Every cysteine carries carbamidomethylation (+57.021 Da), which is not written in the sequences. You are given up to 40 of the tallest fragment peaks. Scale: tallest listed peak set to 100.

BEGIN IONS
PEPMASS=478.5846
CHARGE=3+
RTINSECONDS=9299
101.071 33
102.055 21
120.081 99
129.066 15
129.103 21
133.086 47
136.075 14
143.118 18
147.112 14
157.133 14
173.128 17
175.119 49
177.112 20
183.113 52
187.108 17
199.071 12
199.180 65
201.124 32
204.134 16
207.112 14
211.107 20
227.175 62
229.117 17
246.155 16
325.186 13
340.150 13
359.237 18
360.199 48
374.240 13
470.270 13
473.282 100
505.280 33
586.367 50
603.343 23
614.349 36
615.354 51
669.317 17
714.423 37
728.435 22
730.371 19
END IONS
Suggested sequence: EVESFQQLLNAR, very high, 99%
Modifications: none; Elemental formula: C62H100N18O21; Calculated mass: 1432.7310 Da; Explained intensity: 55%; Source protein: Vacuolar protein sorting-associated protein 52 homolog (VPS52, Q8N1B4); Position in protein: 585-596; Organism: Homo sapiens; Observed mass: 1432.732 Da; Order not fixed by the main ion series: E1-V2, E3-Q6
Peaks accounted for: imm Q = 101.071 | a(1)+ = 102.055 | imm F = 120.081 | y(1)+ = 175.119 | internal-LL-CO = 199.180 | a(2)+ = 201.124 | b(2)-H2O+ = 211.107 | internal-LL = 227.175 | b(2)+ = 229.117 | y(2)+ = 246.155 | b(3)-H2O+ = 340.150 | y(3)+ = 360.199 | y(4)+ = 473.282 | y(5)+ = 586.367 | y(6)+ = 714.423

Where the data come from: The sample comes from Homo sapiens. Experimental condition: material: colorectal tissue, microdissected cells (FFPE); clinical group: normal mucosa. The digestion used trypsin. The fragmentation method was HCD.